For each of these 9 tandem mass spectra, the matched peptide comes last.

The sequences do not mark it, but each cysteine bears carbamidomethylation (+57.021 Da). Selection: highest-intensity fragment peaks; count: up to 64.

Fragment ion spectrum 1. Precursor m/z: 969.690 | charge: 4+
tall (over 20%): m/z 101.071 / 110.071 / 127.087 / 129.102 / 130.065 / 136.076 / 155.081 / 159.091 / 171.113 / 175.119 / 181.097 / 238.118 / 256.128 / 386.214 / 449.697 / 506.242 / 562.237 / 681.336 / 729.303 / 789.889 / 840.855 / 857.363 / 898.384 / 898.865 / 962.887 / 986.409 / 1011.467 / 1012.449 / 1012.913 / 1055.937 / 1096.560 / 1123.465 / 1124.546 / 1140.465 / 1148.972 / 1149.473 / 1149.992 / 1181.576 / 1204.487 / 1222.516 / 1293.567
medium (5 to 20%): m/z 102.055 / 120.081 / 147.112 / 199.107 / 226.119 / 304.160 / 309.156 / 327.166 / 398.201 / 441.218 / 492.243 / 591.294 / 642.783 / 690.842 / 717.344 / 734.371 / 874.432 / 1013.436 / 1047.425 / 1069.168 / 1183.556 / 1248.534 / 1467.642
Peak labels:
- 1124.546: b10
- 1123.465: y8
- 1181.576: b11
- 1149.473: y18²⁺+i
- 1055.937: y17²⁺
- 898.384: b8
- 986.409: y7
- 175.119: y1
- 1011.467: b9
- 506.242: b9²⁺
- 681.336: b13-H2O²⁺
- 1148.972: y18²⁺
- 155.081: b2
- 159.091: Imm-W
- 110.071: Imm-H
- 857.363: y6
- 238.118: int. GPT-H2O
- 962.887: y15²⁺
- 1293.567: y10
- 171.113: int. LG
- 1096.560: a10
- 840.855: y13²⁺
- 449.697: b8²⁺
- 729.303: y5
- 789.889: b15²⁺
- 562.237: y8²⁺
- 256.128: int. GPT
- 1222.516: y9
- 181.097: int. PT-H2O
- 101.071: Imm-Q
- 127.087: a2
- 1140.465: y18-NH3²⁺
- 1204.487: y19-NH3²⁺
- 327.166: int. GPTA
- 102.055: Imm-E
- 591.294: b11²⁺
- 1248.534: y20²⁺
- 717.344: b14-NH3²⁺
- 398.201: int. PTAQ
- 304.160: y2
- 1047.425: y17-NH3²⁺
- 441.218: y3
- 226.119: b3
- 199.107: int. PT
Possible identities:
* PGAEEREELLGPTAQWSVEDEEEAVHEQCQHER picked at isotope +1 - probable, 90%
PTMs: only the fixed ones | Theoretical neutral mass: 3873.7136 Da | Measured neutral mass: 3874.731 Da (M+1 peak)

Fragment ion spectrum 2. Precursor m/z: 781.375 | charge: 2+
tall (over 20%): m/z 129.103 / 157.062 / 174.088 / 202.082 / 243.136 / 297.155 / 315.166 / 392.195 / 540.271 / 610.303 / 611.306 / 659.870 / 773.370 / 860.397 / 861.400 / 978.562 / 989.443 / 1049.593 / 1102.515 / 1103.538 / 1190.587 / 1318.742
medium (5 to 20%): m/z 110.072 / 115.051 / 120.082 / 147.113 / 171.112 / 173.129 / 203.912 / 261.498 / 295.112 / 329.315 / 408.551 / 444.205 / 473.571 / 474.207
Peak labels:
- 861.400: y7+i
- 860.397: y7
- 989.443: y8
- 315.166: int. NSL
- 392.195: y3
- 297.155: int. NSL-H2O
- 1102.515: y9
- 129.103: y1-H2O
- 610.303: y5
- 773.370: y6
- 147.113: y1
- 120.082: Imm-F
Possible identities:
* [+43.0058]-SKNSLESYAFNMK - confident, 99%
PTMs: carbamylation on the N-terminus | Theoretical neutral mass: 1560.7242 Da | Measured neutral mass: 1560.735 Da

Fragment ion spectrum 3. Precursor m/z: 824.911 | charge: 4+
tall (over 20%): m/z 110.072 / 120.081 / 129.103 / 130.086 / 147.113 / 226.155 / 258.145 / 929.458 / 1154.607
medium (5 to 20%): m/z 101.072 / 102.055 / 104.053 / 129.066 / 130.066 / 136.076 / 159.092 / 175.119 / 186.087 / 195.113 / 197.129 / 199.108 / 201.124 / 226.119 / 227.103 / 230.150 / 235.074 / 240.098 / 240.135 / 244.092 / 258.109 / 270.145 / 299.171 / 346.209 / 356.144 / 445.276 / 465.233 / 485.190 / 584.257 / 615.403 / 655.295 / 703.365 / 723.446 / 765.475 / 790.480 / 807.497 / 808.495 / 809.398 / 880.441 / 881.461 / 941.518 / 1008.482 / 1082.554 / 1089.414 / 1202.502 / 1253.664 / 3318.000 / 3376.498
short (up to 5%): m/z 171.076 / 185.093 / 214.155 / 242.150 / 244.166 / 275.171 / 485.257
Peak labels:
- 129.103: y1-H2O
- 929.458: y8
- 1154.607: y10
- 110.072: Imm-H
- 130.086: y1-NH3
- 258.145: y2-NH3
- 147.113: y1
- 235.074: b2
- 485.190: int. PEEE
- 101.072: Imm-Q
- 346.209: y3
- 299.171: int. VAQ
- 356.144: int. PEE
- 465.233: y8²⁺
- 258.109: b3-CH4SO
- 102.055: Imm-E
- 703.365: y6
- 584.257: int. PEEEV
- 445.276: y4
- 104.053: Imm-M
- 1253.664: y11
- 1089.414: b9
- 655.295: int. PEEEVA
- 1202.502: b10
- 171.076: b2-CH4SO
- 275.171: y2
Possible identities:
* M[+15.9949]SSPCHIEMILTEKEQIVPKPEEEVAQK - probable, 85%
* MSSPCHIEM[+15.9949]ILTEKEQIVPKPEEEVAQK - unlikely, 5%
Positional isomers that this scan does not fully resolve.
PTMs: oxidation on M1 | Theoretical neutral mass: 3295.6138 Da | Measured neutral mass: 3295.615 Da

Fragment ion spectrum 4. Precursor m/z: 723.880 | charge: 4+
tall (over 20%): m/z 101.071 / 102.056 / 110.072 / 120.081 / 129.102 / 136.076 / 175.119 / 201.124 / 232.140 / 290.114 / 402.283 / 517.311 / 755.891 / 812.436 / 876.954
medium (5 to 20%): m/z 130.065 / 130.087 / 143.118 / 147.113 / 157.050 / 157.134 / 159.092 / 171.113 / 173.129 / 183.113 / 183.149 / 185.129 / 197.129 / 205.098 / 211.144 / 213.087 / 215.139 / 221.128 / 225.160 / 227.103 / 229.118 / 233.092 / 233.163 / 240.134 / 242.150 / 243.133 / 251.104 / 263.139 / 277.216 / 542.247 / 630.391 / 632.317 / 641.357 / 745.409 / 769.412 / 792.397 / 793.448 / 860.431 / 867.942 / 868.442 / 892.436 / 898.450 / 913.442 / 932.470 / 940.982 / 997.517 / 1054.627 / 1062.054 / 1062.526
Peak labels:
- 120.081: Imm-F
- 136.076: Imm-Y
- 175.119: y1
- 517.311: y4
- 402.283: y3
- 876.954: y14²⁺
- 812.436: y13²⁺
- 102.056: Imm-E
- 755.891: y12²⁺
- 201.124: int. VE-CO
- 101.071: Imm-Q
- 932.470: y15-NH3²⁺
- 940.982: y15²⁺
- 630.391: y5
- 641.357: y10²⁺
- 868.442: y14-NH3²⁺
- 215.139: int. EL-CO
- 997.517: y16²⁺
- 229.118: int. VE
- 1062.054: y17²⁺
- 243.133: int. EL
- 793.448: y6
- 867.942: y14-H2O²⁺
- 242.150: int. LQ
Possible identities:
* [+42.0106]-RTNEKVELQELNDRFANYIDKVR - confident, 99%
PTMs: acetylation on the N-terminus | Theoretical neutral mass: 2891.4890 Da | Measured neutral mass: 2891.491 Da

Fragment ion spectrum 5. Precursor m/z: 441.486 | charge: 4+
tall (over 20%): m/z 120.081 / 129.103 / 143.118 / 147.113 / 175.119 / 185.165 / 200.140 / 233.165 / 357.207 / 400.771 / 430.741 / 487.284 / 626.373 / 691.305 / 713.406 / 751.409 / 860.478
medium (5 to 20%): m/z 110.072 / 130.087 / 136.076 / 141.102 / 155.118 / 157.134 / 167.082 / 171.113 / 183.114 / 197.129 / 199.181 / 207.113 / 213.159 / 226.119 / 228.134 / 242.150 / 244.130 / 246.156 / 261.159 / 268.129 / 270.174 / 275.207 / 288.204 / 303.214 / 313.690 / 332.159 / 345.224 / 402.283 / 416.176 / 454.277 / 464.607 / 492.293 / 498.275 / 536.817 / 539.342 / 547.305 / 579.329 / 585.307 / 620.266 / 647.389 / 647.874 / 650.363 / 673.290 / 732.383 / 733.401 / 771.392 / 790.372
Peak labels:
- 120.081: Imm-F
- 129.103: y1-H2O
- 430.741: y7²⁺
- 713.406: y6
- 487.284: y8²⁺
- 233.165: int. LF-CO
- 143.118: int. AV-CO
- 357.207: y6²⁺
- 860.478: y7
- 626.373: y5
- 185.165: int. VL-CO
- 691.305: b7
- 147.113: y1
- 536.817: y9²⁺
- 171.113: int. AV
- 130.087: y1-NH3
- 620.266: b6
- 244.130: b2
- 213.159: int. VL
- 228.134: int. GAV
- 226.119: b2-H2O
- 261.159: int. LF
- 790.372: b8
- 673.290: b7-H2O
- 110.072: Imm-H
- 416.176: b4
- 402.283: y3
- 303.214: y2
- 313.690: y5²⁺
- 539.342: y4
- 270.174: y4²⁺
Possible identities:
* DKDGFGAVLFSSHVRK - confident, 99%
PTMs: none | Theoretical neutral mass: 1761.9162 Da | Measured neutral mass: 1761.915 Da

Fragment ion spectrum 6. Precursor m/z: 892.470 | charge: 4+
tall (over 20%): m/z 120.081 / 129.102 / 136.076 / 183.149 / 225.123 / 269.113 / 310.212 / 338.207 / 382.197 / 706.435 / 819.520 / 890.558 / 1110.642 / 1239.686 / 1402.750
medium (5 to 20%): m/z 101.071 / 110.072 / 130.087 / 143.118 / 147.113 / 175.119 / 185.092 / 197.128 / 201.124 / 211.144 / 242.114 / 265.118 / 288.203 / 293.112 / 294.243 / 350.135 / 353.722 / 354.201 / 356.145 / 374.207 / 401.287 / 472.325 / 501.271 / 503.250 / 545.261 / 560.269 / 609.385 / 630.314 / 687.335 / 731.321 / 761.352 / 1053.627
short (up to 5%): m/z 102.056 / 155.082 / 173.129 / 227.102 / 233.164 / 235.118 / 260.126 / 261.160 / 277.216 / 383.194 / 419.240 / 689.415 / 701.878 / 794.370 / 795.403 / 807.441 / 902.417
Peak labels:
- 706.435: y6
- 1110.642: y10
- 136.076: Imm-Y
- 1239.686: y11
- 890.558: y8
- 819.520: y7
- 310.212: int. IVP
- 1402.750: y12
- 183.149: int. PI-CO
- 175.119: y1
- 350.135: int. YEG
- 293.112: int. YE
- 1053.627: y9
- 211.144: int. PI
- 110.072: Imm-H
- 472.325: y4
- 503.250: int. PIYE
- 288.203: y2
- 242.114: int. TTG-H2O
- 374.207: int. PIY
- 201.124: int. VT
- 401.287: y3
- 609.385: y5
- 560.269: int. PIYEG
- 353.722: y6²⁺
- 197.128: int. VP
- 265.118: int. YE-CO
- 689.415: y6-NH3
- 794.370: b17-H2O²⁺
- 701.878: y12²⁺
- 419.240: int. ALPH
- 235.118: int. PH
- 173.129: int. VT-CO
- 102.056: Imm-E
- 260.126: int. TTG
Possible identities:
* ASGRTTGIVMDSGDGVTHIVPIYEGYALPHAILR - probable, 90%
PTMs: none | Theoretical neutral mass: 3565.8351 Da | Measured neutral mass: 3565.851 Da

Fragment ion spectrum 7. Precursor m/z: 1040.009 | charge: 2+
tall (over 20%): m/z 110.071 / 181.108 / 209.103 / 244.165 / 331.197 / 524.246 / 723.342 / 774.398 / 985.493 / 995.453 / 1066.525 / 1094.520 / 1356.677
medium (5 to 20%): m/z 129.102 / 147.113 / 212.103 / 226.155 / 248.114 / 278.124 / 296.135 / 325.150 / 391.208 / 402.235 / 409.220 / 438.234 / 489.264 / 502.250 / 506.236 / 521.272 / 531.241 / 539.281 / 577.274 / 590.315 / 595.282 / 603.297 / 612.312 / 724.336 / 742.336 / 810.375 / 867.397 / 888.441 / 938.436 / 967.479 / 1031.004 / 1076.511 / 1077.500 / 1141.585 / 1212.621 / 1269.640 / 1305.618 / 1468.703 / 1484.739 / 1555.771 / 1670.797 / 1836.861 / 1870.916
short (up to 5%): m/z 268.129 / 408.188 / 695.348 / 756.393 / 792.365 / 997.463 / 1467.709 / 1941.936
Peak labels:
- 985.493: y10
- 209.103: b2
- 1094.520: b12
- 774.398: y8
- 244.165: y2
- 524.246: b5
- 1356.677: y15
- 181.108: a2
- 1066.525: a12
- 110.071: Imm-H
- 995.453: b11
- 723.342: b7
- 331.197: y3
- 296.135: b3
- 1305.618: b14
- 595.282: b6
- 1269.640: y14
- 1141.585: y12
- 489.264: y5
- 938.436: b10
- 1555.771: y17
- 212.103: int. PN
- 1077.500: b12-NH3
- 391.208: b4-H2O
- 278.124: b3-H2O
- 590.315: y6
- 1670.797: y18
- 147.113: y1
- 1870.916: y20
- 577.274: b6-H2O
- 531.241: int. PSTSAS
- 810.375: b8
- 506.236: b5-H2O
- 129.102: y1-H2O
- 1212.621: y13
- 967.479: y10-H2O
- 1484.739: y16
- 1031.004: parent-H2O²⁺
- 226.155: y2-H2O
- 409.220: b4
- 1076.511: b12-H2O
- 1468.703: y16-NH3+i
- 888.441: y9
- 867.397: b9
- 402.235: y4
- 1467.709: y16-NH3
- 792.365: b8-H2O
- 1941.936: y21
- 756.393: y8-H2O
- 695.348: a7
Possible identities:
* HASIDAQSGAGVPNPSTSASPK - confident, 99%
PTMs: none | Theoretical neutral mass: 2078.0029 Da | Measured neutral mass: 2078.003 Da

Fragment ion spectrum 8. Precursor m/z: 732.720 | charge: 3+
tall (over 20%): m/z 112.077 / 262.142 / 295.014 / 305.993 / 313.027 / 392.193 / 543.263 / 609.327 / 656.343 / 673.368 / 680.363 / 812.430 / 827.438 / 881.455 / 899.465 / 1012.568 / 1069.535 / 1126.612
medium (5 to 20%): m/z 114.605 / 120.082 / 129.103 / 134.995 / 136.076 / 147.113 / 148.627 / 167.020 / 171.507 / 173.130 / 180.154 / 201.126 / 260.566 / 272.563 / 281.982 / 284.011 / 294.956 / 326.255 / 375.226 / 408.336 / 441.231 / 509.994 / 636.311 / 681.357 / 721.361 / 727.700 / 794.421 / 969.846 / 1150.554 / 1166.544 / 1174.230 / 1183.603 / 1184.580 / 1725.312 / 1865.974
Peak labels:
- 827.438: y7
- 680.363: y6
- 262.142: y2
- 609.327: y5
- 1012.568: y17²⁺
- 375.226: y3
- 120.082: Imm-F
- 794.421: b13²⁺
- 1183.603: y10
- 147.113: y1
- 129.103: y1-H2O
Possible identities:
* [+43.0058]-EKEQIKTLNNKFASFIDK - probable, 90%
PTMs: carbamylation on the N-terminus | Theoretical neutral mass: 2195.1586 Da | Measured neutral mass: 2195.138 Da

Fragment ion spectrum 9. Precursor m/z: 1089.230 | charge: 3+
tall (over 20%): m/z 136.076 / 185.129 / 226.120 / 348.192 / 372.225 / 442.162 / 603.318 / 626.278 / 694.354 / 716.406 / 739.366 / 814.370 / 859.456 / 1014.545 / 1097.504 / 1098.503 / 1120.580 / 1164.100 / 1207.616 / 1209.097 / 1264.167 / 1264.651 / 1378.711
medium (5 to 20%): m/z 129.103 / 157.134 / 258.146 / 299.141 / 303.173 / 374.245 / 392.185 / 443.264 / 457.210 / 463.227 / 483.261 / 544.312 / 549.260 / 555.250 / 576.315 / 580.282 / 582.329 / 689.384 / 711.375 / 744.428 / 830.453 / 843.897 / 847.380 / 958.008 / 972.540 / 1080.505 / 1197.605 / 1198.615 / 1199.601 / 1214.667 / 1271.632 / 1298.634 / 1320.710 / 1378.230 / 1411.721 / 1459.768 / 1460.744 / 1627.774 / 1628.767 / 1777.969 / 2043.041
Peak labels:
- 136.076: Imm-Y
- 1207.616: y22²⁺
- 442.162: int. YYD
- 739.366: b6
- 348.192: b3
- 1120.580: y20²⁺
- 1264.167: y23²⁺
- 626.278: b5
- 1164.100: y21²⁺
- 185.129: b2
- 1014.545: y18²⁺
- 1378.230: y25²⁺
- 1320.710: y24²⁺
- 555.250: int. LYYD
- 958.008: y17²⁺
- 1198.615: y22-H2O²⁺
- 1459.768: y26²⁺
- 157.134: a2
- 392.185: int. YDL
- 1628.767: b15-H2O
- 711.375: a6
Possible identities:
* ALYYDLISSPDIHGTYKELLDTVTAPQKN - probable, 90%
PTMs: none | Theoretical neutral mass: 3264.6554 Da | Measured neutral mass: 3264.668 Da

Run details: The sample was prepared from Homo sapiens. The fragments were produced by HCD.